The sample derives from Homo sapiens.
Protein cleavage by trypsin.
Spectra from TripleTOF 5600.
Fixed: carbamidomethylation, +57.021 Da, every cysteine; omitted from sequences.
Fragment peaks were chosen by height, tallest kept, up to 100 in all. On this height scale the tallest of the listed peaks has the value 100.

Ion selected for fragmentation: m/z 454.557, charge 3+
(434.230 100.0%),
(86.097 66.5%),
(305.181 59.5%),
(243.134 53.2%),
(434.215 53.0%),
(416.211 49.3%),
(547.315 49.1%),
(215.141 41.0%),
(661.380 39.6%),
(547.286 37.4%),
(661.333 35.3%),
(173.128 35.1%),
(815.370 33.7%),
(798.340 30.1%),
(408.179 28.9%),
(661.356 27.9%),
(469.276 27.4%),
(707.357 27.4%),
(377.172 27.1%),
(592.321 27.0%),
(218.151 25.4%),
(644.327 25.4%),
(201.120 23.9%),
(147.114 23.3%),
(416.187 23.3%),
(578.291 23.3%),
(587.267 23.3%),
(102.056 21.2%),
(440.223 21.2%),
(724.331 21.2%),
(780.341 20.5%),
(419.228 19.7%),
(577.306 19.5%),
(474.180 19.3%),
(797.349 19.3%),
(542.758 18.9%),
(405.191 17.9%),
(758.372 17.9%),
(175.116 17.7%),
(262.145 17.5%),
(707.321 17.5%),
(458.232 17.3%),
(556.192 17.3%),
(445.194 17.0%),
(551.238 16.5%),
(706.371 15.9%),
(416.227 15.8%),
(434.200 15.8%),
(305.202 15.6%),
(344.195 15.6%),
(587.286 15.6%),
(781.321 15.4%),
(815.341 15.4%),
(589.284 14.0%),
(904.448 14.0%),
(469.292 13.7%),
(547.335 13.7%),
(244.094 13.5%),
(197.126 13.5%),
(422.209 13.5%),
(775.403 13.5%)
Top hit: IETNENNLESAK 99%
Mods: none
Molecular formula: C55H92N16O24
Monoisotopic mass: 1360.6470 Da
Share of listed intensity explained: 47%
Cleavages seen: 9 of 11
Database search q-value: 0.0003
Source protein: Cytoskeleton-associated protein 4 (CKAP4, Q07065)
Precursor neutral mass: 1360.649 Da
Interpreted peaks: 86.097 immonium L/I, 102.056 immonium E, 147.114 y1, 201.120 y2-17, 215.141 a2, 218.151 y2, 243.134 b2, 244.094 NE internal, 305.181 y3, 416.211 y4-18, 434.230 y4, 440.223 b4-18, 458.232 b4, 547.315 y5, 587.267 b5, 644.327 y6-17, 661.356 y6, 758.372 y7-17, 775.403 y7, 797.349 b7-18, 798.340 b7-17, 815.341 b7, 904.448 y8